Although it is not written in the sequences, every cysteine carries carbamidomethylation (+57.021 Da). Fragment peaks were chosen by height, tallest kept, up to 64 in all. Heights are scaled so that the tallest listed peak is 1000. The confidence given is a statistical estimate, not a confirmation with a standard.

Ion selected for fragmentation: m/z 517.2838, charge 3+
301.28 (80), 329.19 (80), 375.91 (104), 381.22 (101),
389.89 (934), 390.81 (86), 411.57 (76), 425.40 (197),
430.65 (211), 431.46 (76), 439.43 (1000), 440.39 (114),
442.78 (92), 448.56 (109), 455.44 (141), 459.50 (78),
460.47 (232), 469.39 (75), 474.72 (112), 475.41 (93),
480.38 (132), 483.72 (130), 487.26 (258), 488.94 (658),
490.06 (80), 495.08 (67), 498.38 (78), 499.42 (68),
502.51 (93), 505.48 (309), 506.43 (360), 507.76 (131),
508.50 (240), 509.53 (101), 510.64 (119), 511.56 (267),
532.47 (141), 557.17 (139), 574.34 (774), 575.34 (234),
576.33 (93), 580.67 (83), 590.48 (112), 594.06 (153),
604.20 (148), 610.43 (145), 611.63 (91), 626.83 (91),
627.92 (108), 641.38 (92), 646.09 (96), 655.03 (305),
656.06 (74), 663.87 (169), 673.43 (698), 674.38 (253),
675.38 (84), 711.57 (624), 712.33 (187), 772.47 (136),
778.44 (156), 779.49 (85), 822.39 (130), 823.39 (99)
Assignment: KLENGVHVVSGTPGR
Probability: 99%
Competing matches: n/a
Chemical formula: C66H112N22O21 | Calculated monoisotopic mass: 1548.8372 Da | Matched intensity: 54% | Backbone bonds with an ion: 9 of 14 | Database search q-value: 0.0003 | Protein: RNA helicase (CHLRE_03g199647v5, A0A2K3DZM1) | Observed mass: 1548.830 Da
Explained peaks:
301.28 (80) [?], 329.19 (80) [y3], 375.91 (104) [?], 381.22 (101) [?],
389.89 (934) [b7^2], 390.81 (86) [?], 411.57 (76) [?], 425.40 (197) [?],
430.65 (211) [?], 431.46 (76) [?], 439.43 (1000) [b8^2], 440.39 (114) [?],
442.78 (92) [?], 448.56 (109) [?], 455.44 (141) [y9^2], 459.50 (78) [?],
460.47 (232) [?], 469.39 (75) [y5-18], 474.72 (112) [?], 475.41 (93) [?],
480.38 (132) [?], 483.72 (130) [?], 487.26 (258) [y5], 488.94 (658) [b9^2],
490.06 (80) [?], 495.08 (67) [?], 498.38 (78) [?], 499.42 (68) [?],
502.51 (93) [?], 505.48 (309) [?], 506.43 (360) [?], 507.76 (131) [?],
508.50 (240) [?], 509.53 (101) [?], 510.64 (119) [?], 511.56 (267) [?],
532.47 (141) [b10^2], 557.17 (139) [?], 574.34 (774) [y6], 575.34 (234) [y6 13C],
576.33 (93) [?], 580.67 (83) [?], 590.48 (112) [y12^2], 594.06 (153) [?],
604.20 (148) [?], 610.43 (145) [?], 611.63 (91) [?], 626.83 (91) [?],
627.92 (108) [?], 641.38 (92) [b6], 646.09 (96) [?], 655.03 (305) [y13^2],
656.06 (74) [?], 663.87 (169) [?], 673.43 (698) [y7], 674.38 (253) [y7 13C],
675.38 (84) [?], 711.57 (624) [y14^2], 712.33 (187) [?], 772.47 (136) [y8],
778.44 (156) [b7], 779.49 (85) [b7 13C], 822.39 (130) [?], 823.39 (99) [?]

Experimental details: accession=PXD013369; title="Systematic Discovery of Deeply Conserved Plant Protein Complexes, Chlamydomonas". Sample species: Chlamydomonas reinhardtii. Native lysis (liquid N2 grinding, freeze-thaw, NP40 buffer, sonication) or CelLytic PN nuclear extraction; SEC (BioSep-SEC-s4000) or mixed-bed ion exchange (PolyWAX-PolyWAX-PolyCAT); trypsin digestion (SP3 or in solution); C18 desalting; 75 min topspeed CID LC-MS/MS on Orbitrap Fusion or Fusion Lumos. Digestion enzyme: trypsin. Fragments were measured at unit resolution, so match them within 0.5 m/z.